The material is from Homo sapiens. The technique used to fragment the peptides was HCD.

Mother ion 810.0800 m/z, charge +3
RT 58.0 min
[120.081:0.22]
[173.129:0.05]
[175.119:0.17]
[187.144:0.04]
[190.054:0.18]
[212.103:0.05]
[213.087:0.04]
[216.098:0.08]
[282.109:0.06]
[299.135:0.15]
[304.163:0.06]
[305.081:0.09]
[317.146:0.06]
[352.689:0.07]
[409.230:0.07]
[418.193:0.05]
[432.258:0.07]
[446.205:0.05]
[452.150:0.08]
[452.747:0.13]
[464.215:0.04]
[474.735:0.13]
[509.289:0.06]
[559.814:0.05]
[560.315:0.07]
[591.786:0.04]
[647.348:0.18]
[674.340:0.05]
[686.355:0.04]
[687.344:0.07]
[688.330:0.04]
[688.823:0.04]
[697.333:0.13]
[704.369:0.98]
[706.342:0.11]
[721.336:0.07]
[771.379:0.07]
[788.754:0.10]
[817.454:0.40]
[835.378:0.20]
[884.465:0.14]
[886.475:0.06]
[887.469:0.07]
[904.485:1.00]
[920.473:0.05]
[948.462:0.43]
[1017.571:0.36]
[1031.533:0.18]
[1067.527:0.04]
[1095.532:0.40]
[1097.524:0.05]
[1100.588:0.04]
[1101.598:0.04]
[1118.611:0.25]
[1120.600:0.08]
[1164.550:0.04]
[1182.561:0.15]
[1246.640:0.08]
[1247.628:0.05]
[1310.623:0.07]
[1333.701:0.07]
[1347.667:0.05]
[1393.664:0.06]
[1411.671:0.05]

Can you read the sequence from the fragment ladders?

The precursor at m/z 810.0800, charge 3+, has a neutral mass of 2427.218 Da.

y series, C-terminal residue first, counted from water plus a proton (19.018):
y1 175.119: +156.101 = R
y2 304.163: +129.044 = E
y3 432.258: +128.095 = K
y4 560.315: +128.057 = Q
y5 647.348: +87.033 = S
y6 704.369: +57.021 = G
y7 817.454: +113.085 = L/I
y8 904.485: +87.031 = S
y9 1017.571: +113.086 = L/I
y10 1118.611: +101.040 = T
y12 1333.701: +215.090 = a gap that fits N + T, or Q + S (order open)
Last y ion to whole peptide (MH+): 1094.52 = residues not identified by this step

b series (read from the N-terminus; start 1.007, a proton):
b1 190.054: +189.047 = M(+15.99) with the terminal +42.01
b2 305.081: +115.027 = D
b3 452.150: +147.069 = F
b5 721.336: +269.186 = a gap that fits L/I + R (order open)
b6 835.378: +114.042 = N
b7 948.462: +113.084 = L/I
b8 1095.532: +147.070 = F
b9 1182.561: +87.029 = S
b10 1310.623: +128.062 = Q
b11 1411.671: +101.048 = T

What the steps support is (+42.01)-M(+15.99)DF<gap 269.186>NLFSQTLSLGSQKER; they leave the rest open. L is written for L/I.

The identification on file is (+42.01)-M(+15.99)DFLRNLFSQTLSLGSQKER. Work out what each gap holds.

269.186 Da is LR, whose residues add up to 269.185.
The peptide's calculated mass is 2427.222 Da.

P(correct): 99%
What each peak is: {"y8": 904.485, "y6": 704.369, "b7": 948.462, "y7": 817.454, "b8": 1095.532, "y9": 1017.571, "y10": 1118.611, "immonium F": 120.081, "b6": 835.378, "b8-CH4SO": 1031.533, "y5": 647.348, "b1": 190.054, "y1": 175.119, "internal SQT-H2O": 299.135, "b9": 1182.561, "b7-CH4SO": 884.465, "y8^2": 452.747, "b7^2": 474.735, "b11-H2O^2": 697.333, "b11^2": 706.342, "precursor-CH4SO^3": 788.754, "b2": 305.081, "b3": 452.150, "internal SQ": 216.098, "y3": 432.258, "y4": 560.315, "b10": 1310.623, "b5": 721.336, "y12": 1333.701, "y7^2": 409.230, "b6-CH4SO": 771.379, "y6^2": 352.689, "y6-NH3": 687.344, "y9^2": 509.289, "b11-H2O": 1393.664, "y2": 304.163, "y8-H2O": 886.475, "internal SQT": 317.146, "b11": 1411.671, "y10^2": 559.814, "b11-CH4SO": 1347.667, "a7": 920.473, "b6^2": 418.193, "b9^2": 591.786, "y10-NH3": 1101.598, "b9-H2O": 1164.550, "y6-H2O": 686.355, "internal FSQT": 464.215}